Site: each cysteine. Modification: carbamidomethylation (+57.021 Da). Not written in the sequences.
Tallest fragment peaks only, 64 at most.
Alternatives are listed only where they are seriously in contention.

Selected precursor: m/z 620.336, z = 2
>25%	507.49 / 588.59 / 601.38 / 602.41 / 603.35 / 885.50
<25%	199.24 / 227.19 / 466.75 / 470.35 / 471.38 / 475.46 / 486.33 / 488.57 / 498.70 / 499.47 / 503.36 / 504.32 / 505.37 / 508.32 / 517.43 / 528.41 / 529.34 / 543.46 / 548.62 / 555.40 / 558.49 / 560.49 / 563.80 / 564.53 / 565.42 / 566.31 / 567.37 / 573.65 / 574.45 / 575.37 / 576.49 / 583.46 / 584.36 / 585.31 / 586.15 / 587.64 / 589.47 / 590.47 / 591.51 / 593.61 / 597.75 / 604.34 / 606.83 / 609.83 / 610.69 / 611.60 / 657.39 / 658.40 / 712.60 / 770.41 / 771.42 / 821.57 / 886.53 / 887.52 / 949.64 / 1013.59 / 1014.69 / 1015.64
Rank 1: LIKDLESM(+15.99)FK, near certain
Formula: C56H94N12O17S; Matched intensity: 41%; Bonds covered: 5 of 9; Stretches of unproven order: S7-K10
Matched peaks: 528.41 -> y4, 657.39 -> y5, 770.41 -> y6, 885.50 -> y7, 1013.59 -> y8, 507.49 -> y8^2+, 227.19 -> b2, 470.35 -> b4, 583.46 -> b5, 712.60 -> b6, 199.24 -> a2, 471.38 -> b4 isotope, 529.34 -> y4 isotope, 658.40 -> y5 isotope, 771.42 -> y6 isotope, 886.53 -> y7 isotope, 1014.69 -> y8 isotope

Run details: Biological source: Homo sapiens. Recorded for this sample: material: carotid atherosclerotic plaque tissue; clinical group: carotid atherosclerosis; method: SDS-PAGE in-gel tryptic digest, label-free LC-MS/MS; fraction: gel band 17. enzyme=trypsin. Fragmentation method: CID. Low-resolution MS/MS; allow 0.5 m/z on fragment masses.